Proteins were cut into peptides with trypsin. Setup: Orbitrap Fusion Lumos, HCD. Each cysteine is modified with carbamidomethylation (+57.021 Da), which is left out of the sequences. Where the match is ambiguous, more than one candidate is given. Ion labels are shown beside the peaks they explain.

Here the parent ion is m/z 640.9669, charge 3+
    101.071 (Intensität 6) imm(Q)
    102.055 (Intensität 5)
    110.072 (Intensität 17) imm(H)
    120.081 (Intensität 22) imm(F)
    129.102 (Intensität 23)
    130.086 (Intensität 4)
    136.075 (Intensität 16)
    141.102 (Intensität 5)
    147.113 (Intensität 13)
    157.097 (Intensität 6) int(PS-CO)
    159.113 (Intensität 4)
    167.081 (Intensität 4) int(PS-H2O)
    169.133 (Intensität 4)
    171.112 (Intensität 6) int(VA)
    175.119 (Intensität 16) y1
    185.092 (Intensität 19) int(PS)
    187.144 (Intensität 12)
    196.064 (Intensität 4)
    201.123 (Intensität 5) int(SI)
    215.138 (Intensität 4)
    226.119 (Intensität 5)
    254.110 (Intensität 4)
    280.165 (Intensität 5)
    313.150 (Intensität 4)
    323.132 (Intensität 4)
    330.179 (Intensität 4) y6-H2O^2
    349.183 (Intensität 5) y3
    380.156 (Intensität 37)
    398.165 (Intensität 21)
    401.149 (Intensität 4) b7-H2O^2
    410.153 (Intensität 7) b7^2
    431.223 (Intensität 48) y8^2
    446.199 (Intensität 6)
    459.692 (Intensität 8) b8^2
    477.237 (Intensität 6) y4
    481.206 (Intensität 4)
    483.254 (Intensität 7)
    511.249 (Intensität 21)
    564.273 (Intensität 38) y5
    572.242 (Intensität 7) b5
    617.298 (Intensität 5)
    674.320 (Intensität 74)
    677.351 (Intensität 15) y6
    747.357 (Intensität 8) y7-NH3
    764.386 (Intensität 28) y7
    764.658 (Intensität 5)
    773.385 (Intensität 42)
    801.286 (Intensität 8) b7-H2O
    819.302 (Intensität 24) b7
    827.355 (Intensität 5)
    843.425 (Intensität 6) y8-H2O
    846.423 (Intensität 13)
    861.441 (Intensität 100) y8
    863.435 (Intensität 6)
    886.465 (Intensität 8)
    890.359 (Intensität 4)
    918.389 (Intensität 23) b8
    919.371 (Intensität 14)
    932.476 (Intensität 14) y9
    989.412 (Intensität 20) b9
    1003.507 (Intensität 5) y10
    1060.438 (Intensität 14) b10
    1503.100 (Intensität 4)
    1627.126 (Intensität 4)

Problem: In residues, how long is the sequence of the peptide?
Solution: Number of residues: 18.

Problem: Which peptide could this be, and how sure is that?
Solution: {"DAFHTSCVAAPSISQSSR": "99%"}